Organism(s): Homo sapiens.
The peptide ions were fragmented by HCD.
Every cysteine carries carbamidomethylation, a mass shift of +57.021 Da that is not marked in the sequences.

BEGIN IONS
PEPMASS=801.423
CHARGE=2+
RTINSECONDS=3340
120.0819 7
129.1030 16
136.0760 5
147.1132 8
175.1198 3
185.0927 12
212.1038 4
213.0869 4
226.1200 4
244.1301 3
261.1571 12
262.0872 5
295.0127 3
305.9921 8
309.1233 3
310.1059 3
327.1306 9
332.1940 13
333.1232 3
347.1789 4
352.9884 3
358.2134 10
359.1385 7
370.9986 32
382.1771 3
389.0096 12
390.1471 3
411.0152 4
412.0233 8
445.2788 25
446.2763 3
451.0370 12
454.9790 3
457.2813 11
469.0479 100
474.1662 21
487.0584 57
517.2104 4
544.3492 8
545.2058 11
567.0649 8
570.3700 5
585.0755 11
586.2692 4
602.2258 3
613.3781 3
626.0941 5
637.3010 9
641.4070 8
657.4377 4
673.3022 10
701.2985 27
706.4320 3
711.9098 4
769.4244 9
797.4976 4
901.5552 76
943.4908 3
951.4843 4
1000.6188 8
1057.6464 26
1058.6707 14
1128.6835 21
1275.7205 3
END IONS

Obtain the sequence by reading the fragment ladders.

Precursor neutral mass is 1600.831 Da (m/z 801.423, charge state 2+).

For the y series, read from the C-terminus and start from water plus a proton (19.018):
y1 147.1132: +128.0954 = K
y2 261.1571: +114.0439 = N
y3 332.1940: +71.0369 = A
y4 445.2788: +113.0848 = L/I
y5 544.3492: +99.0704 = V
y6 657.4377: +113.0885 = L/I
y8 901.5552: +244.1175 = possibly F + P, or L/I + M (order not shown)
y9 1000.6188: +99.0636 = V
y10 1057.6464: +57.0276 = G
y11 1128.6835: +71.0371 = A
y12 1275.7205: +147.0370 = M(+15.99)
MH+ exceeds the last y ion by 326.12, corresponding to tentatively Y + Y

b series from the N-terminal end, starting value H+ (1.007):
b2 213.0869: +212.0796 = possibly D + P (order not shown)
b3 327.1306: +114.0437 = N
b4 474.1662: +147.0356 = M(+15.99)
b5 545.2058: +71.0396 = A
b6 602.2258: +57.0200 = G
b7 701.2985: +99.0727 = V

Result: <212.0796>NM[Oxidation]AGV<244.1175>LVLANK, incomplete where a mass is shown. Any L could be I.

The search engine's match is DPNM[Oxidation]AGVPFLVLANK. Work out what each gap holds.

DP weighs 212.080, for the gap of 212.0796.
PF weighs 244.121, for the gap of 244.1175.
The whole peptide comes to 1600.828 Da, against 1600.831 measured.

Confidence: 0.99
Interpreted peaks: 147.1132 = y1 | 261.1571 = y2 | 332.1940 = y3 | 445.2788 = y4 | 544.3492 = y5 | 657.4377 = y6 | 901.5552 = y8 | 1000.6188 = y9 | 1057.6464 = y10 | 1128.6835 = y11 | 1275.7205 = y12 | 213.0869 = b2 | 327.1306 = b3 | 474.1662 = b4 | 545.2058 = b5 | 602.2258 = b6 | 701.2985 = b7 | 129.1030 = y1-H2O | 244.1301 = y2-NH3 | 309.1233 = b3-H2O | 310.1059 = b3-NH3 | 637.3010 = b7-CH4SO | 185.0927 = a2 | 517.2104 = a5 | 673.3022 = a7 | 769.4244 = prec-CH4SO^2 | 212.1038 = internal-PN | 262.0872 = internal-NM[Oxidation] | 333.1232 = internal-NM[Oxidation]A | 358.2134 = internal-PFL | 359.1385 = internal-PNM[Oxidation] | 390.1471 = internal-NM[Oxidation]AG | 457.2813 = internal-VPFL | 570.3700 = internal-PFLVL | 586.2692 = internal-PNM[Oxidation]AGV | 641.4070 = internal-PFLVLA | 120.0819 = F immonium